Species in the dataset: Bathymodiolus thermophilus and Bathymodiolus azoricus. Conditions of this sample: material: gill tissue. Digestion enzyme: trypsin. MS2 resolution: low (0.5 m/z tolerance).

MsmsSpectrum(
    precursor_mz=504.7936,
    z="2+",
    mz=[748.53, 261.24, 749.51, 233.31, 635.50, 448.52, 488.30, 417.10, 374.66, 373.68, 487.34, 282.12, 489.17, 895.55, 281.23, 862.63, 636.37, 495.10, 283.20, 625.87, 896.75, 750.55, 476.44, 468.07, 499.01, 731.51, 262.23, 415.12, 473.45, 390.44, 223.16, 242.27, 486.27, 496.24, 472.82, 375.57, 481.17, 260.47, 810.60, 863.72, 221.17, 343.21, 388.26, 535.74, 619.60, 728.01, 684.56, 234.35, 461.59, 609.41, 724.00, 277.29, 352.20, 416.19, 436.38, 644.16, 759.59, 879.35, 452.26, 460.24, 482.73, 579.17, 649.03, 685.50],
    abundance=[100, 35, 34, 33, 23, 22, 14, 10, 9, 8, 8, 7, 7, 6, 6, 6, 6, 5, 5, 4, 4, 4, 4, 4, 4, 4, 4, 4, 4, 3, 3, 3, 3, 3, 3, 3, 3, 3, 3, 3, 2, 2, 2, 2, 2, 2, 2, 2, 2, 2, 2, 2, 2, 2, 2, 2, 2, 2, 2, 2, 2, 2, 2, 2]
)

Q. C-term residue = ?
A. K, that is, lysine.

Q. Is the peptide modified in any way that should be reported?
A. Yes, oxidation on M4.

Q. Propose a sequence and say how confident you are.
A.
1. LFLM(ox)DLLK (very strong, 99%)

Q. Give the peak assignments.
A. y6 = 748.53; b2 = 261.24; a2 = 233.31; y5 = 635.50; y7^2 = 448.52; y4 = 488.30; y6^2 or b3 = 374.66; y3 = 373.68; y7 = 895.55; b7 = 862.63; y2-H2O = 242.27; y2 = 260.47; b7 M+1 = 863.72